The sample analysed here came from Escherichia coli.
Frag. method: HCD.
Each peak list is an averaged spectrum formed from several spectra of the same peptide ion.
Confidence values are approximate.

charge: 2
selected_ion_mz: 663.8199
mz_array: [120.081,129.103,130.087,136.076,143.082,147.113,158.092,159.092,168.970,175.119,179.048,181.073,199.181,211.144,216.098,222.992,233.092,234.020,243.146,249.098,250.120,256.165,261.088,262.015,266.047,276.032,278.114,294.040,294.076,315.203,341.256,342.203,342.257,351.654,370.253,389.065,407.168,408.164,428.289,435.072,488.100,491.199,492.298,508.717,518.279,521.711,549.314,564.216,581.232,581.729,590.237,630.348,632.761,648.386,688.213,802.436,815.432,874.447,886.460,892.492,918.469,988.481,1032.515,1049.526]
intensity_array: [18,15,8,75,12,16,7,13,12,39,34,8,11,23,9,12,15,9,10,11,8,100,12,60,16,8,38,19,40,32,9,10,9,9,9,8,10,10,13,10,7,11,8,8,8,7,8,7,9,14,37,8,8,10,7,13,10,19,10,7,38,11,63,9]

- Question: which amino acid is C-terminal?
  The residue is lysine (K).

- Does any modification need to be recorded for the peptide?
  Negative.

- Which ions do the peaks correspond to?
  y1 +K = 147.113, y3 +PA = 315.203, y4 +L = 428.289, y6 +SD = 630.348, y8 +NA = 815.432, y9 +A = 886.460, y10 +Y = 1049.526, b2 +YN = 278.114, y1-H2O = 129.103, y1-NH3 = 130.087, y10-NH3 = 1032.515, b2-NH3 = 261.088, a2 = 250.120, imm. Y = 136.076

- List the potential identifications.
  #1 YNYANASDLPAK | 0.99

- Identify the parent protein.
  L-asparaginase 2 (ansB, P00805), residues 240 to 251.

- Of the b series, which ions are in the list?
  b2.

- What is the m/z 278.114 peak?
  m/z 278.114 is assigned as b2, that is, the first 2 residues (YN), charge 1+.

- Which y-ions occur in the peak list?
  y1, y3, y4, y6, y8, y9 and y10.